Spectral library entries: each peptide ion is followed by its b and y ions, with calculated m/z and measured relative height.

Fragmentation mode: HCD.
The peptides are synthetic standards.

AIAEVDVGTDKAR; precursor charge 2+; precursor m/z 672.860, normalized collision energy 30
175.12 78 y1+
185.13 615 b2+
246.16 48 y2+
256.17 358 b3+
373.71 47 y7++
374.25 223 y3+
385.21 429 b4+
431.22 77 y8++
480.76 202 y9++
484.28 86 b5+
489.28 48 y4+
545.28 172 y10++
580.80 771 y11++
590.33 104 y5+
599.30 144 b6+
637.34 85 y12++
647.35 802 y6+
698.37 33 b7+
746.42 557 y7+
861.44 999 y8+
960.51 618 y9+
1089.55 306 y10+
1160.59 596 y11+
1170.60 14 b12+

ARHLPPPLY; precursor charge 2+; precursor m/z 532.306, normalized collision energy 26
182.08 136 y1+
228.15 31 b2+
239.65 13 b4++
288.17 392 b5++
295.17 8 y2+
336.70 999 b6++
365.20 52 b3+
385.23 650 b7++
392.22 122 y3+
441.77 740 b8++
478.29 939 b4+
489.27 421 y4+
575.34 311 b5+
586.32 763 y5+
672.39 109 b6+
699.41 27 y6+
769.45 5 b7+
836.47 10 y7+
882.53 207 b8+

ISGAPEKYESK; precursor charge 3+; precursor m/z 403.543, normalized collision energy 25
147.11 20 y1+
201.12 50 b2+
234.14 119 y2+
258.14 4 b3+
263.63 2 y4++
327.68 3 y5++
329.18 4 b4+
363.19 8 y3+
392.20 3 y6++
423.72 1 b8++
426.23 2 b5+
440.72 471 y7++
476.24 56 y8++
488.24 1 b9++
504.75 175 y9++
526.25 28 y4+
548.27 999 y10++
555.28 1 b6+
654.35 24 y5+
783.39 18 y6+
880.44 112 y7+
951.48 4 y8+
1008.50 1 y9+

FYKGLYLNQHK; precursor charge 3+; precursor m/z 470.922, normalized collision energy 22
147.11 69 y1+
206.62 9 y3++
263.64 69 y4++
284.17 44 y2+
311.14 107 b2+
320.18 169 y5++
386.71 84 b6++
401.71 117 y6++
412.23 53 y3+
439.23 14 b3+
443.25 45 b7++
458.26 7 y7++
486.77 303 y8++
496.26 11 b4+
500.27 28 b8++
526.27 555 y4+
550.81 999 y9++
564.30 14 b9++
609.34 161 b5+
632.35 496 y10++
639.36 281 y5+
772.40 373 b6+
802.42 45 y6+
885.49 34 b7+
972.53 49 y8+
1127.59 18 b9+

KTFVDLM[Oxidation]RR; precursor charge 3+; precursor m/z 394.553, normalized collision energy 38
175.12 999 y1+
296.17 305 y4++
331.22 74 y2+
403.22 97 y6++
476.76 114 y7++
478.26 70 y3+
527.28 122 y8++
591.34 39 y4+

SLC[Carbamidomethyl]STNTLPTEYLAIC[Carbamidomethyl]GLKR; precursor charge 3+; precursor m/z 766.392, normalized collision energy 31
175.12 307 y1+
201.12 549 b2+
303.21 75 y2+
361.15 102 b3+
373.72 41 y6++
409.24 50 y7++
465.78 97 y8++
473.32 167 y4+
633.35 432 y5+
710.88 999 y12++
746.43 362 y6+
817.47 642 y7+
930.56 264 y8+
974.46 76 b9+
1049.03 106 y18++
1093.62 226 y9+
1222.66 106 y10+
1323.71 79 y11+
1420.76 587 y12+

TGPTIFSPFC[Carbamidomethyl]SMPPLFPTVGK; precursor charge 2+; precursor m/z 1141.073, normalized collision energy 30
204.13 155 y2+
256.13 65 b3+
303.20 132 y3+
357.18 128 b4+
404.25 39 y4+
470.26 55 b5+
501.30 845 y5+
648.37 232 y6+
704.36 49 b7+
858.51 126 y8+
955.56 999 y9+
1086.60 47 y10+
1577.79 169 y14+

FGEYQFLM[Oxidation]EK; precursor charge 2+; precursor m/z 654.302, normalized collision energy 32
147.11 87 y1+
205.10 999 b2+
276.16 147 y2+
334.14 811 b3+
342.18 10 y5++
406.20 17 y6++
423.19 557 y3+
487.74 44 y7++
497.20 107 b4+
536.27 458 y4+
625.26 61 b5+
683.34 789 y5+
772.33 25 b6+
811.40 364 y6+
885.41 18 b7+
974.47 453 y7+
1103.51 115 y8+
1160.53 314 y9+

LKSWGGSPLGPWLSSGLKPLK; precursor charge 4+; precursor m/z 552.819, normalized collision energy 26
147.11 33 y1+
242.19 47 b2+
260.20 7 y2+
328.23 8 y6++
329.22 10 b3+
357.25 52 y3+
358.69 74 b7++
371.74 12 y7++
376.90 8 y10+++
407.22 93 b8++
409.25 391 y11+++
415.26 55 y8++
428.26 225 y12+++
463.76 28 b9++
471.80 61 y9++
485.34 15 y4+
492.27 32 b10++
498.30 578 y14+++
515.30 9 b4+
527.31 39 y15+++
564.84 113 y10++
572.32 13 b5+
613.37 491 y11++
627.35 10 y18+++
629.34 43 b6+
641.88 999 y12++
650.36 13 b19+++
655.45 16 y6+
698.42 183 y13++
699.06 27 y20+++
716.37 282 b7+
742.48 38 y7+
746.95 360 y14++
790.46 10 y15++
813.43 20 b8+
829.51 102 y8+
847.49 37 y17++
926.51 96 b9+
942.60 46 y9+
983.53 77 b10+
1128.68 12 y10+

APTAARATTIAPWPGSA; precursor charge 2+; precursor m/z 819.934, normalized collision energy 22
169.10 3 b2+
177.09 9 y2+
234.11 3 y3+
270.14 2 b3+
331.16 999 y4+
341.18 2 b4+
412.22 4 b5+
513.29 11 b11++
517.24 35 y5+
561.82 36 b12++
568.32 8 b6+
614.29 436 y6+
639.36 13 b7+
654.86 62 b13++
685.33 448 y7+
703.38 50 b14++
731.89 45 b15++
740.40 43 b8+
775.41 96 b16++
784.41 4 y16++
798.41 17 y8+
841.45 30 b9+
899.46 20 y9+
954.54 469 b10+
1000.51 3 y10+
1025.57 510 b11+
1071.55 4 y11+
1122.63 20 b12+
1227.65 3 y12+
1308.71 651 b13+

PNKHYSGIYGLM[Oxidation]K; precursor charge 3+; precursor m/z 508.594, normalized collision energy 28
147.11 816 y1+
212.10 174 b2+
294.15 177 y2+
314.16 155 y5++
320.66 327 b5++
340.20 161 b3+
364.18 332 b6++
392.69 145 b7++
407.23 239 y3+
449.23 999 b8++
464.25 581 y4+
477.26 294 b4+
530.76 223 b9++
559.27 363 b10++
592.79 181 y10++
615.82 271 b11++
627.32 879 y5+
640.32 247 b5+
656.84 240 y11++
713.86 479 y12++
797.42 390 y7+
884.45 219 y8+
897.46 135 b8+

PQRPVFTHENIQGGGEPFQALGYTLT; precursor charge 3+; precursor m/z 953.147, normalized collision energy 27
120.07 19 y1+
233.15 215 y2+
334.20 85 y3+
382.22 58 b3+
497.26 26 y4+
546.78 18 b9++
554.28 22 y5+
578.34 21 b5+
603.80 106 b10++
660.35 134 b11++
667.37 75 y6+
724.38 231 b12++
738.40 45 y7+
752.89 70 b13++
781.40 46 b14++
809.91 49 b15++
874.43 999 b16++
922.96 22 b17++
996.49 215 b18++
1060.52 258 b19++
1092.56 19 b9+
1096.04 461 b20++
1110.58 60 y10+
1181.09 251 b22++
1262.62 110 b23++
1313.15 40 b24++

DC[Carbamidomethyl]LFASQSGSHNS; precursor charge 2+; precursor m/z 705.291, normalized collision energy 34
106.05 37 y1+
220.09 26 y2+
276.06 999 b2+
357.15 255 y3+
389.15 345 b3+
444.18 85 y4+
501.21 110 y5+
536.22 50 b4+
588.24 179 y6+
716.30 42 y7+
803.33 284 y8+
874.36 289 y9+
1021.43 209 y10+
1134.52 53 y11+

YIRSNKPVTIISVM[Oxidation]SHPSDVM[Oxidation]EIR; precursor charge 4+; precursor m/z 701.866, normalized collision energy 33
175.12 331 y1+
277.15 87 b2+
288.20 409 y2+
381.72 56 b6++
430.24 311 b7++
433.26 102 b3+
458.27 46 b12+++
479.78 476 b8++
481.73 256 y8++
530.30 195 b9++
569.32 48 b15+++
586.84 253 b10++
634.33 181 b5+
643.39 45 b11++
663.35 146 y5+
667.30 71 y11++
686.90 77 b12++
716.83 97 y12++
760.35 298 y13++
762.43 999 b6+
778.38 84 y6+
816.89 295 y14++
865.41 121 y7+
873.43 193 y15++
923.96 320 y16++
958.55 83 b8+
962.46 754 y8+
973.49 77 y17++
1099.52 63 y9+
1186.55 67 y10+